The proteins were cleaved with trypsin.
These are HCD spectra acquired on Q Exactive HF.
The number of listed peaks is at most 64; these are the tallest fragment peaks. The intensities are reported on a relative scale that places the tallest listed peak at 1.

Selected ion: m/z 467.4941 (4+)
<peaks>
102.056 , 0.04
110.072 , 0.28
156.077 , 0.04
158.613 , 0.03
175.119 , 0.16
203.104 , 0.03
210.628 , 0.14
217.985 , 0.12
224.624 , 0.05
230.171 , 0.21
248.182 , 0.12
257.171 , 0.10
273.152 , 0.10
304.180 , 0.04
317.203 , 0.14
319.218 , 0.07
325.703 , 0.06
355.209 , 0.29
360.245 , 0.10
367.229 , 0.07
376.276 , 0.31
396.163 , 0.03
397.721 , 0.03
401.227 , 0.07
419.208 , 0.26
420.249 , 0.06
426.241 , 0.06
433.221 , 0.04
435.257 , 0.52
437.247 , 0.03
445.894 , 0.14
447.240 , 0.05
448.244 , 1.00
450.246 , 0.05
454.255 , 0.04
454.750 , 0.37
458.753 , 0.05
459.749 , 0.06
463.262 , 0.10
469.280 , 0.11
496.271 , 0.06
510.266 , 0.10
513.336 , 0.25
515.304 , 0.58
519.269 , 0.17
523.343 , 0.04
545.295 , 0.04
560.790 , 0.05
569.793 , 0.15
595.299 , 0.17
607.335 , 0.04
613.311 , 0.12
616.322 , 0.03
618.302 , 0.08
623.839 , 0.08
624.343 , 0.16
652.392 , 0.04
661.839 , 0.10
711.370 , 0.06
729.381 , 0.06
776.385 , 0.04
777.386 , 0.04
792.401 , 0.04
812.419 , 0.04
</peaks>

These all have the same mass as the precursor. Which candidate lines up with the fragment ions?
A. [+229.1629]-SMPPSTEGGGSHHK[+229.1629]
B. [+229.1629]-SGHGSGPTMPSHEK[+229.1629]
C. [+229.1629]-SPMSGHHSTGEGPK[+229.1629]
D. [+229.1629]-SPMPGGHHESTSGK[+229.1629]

Candidate A, [+229.1629]-SMPPSTEGGGSHHK[+229.1629].

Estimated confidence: 99%
Assignments: immonium E (102.056), immonium H (110.072), intact tag (230.171), y2^2 (257.171), b1 (317.203), y3^2 (325.703), y1 (376.276), a2 (420.249), y6^2 (426.241), b2 (448.244), y7^2 (454.750), y8-H2O^2 (510.266), y2 (513.336), y8^2 (519.269), b3 (545.295), y9-H2O^2 (560.790), y9^2 (569.793), y10^2 (613.311), b4-H2O (624.343), y11^2 (661.839), b5-H2O (711.370), b5 (729.381), b6-H2O (812.419)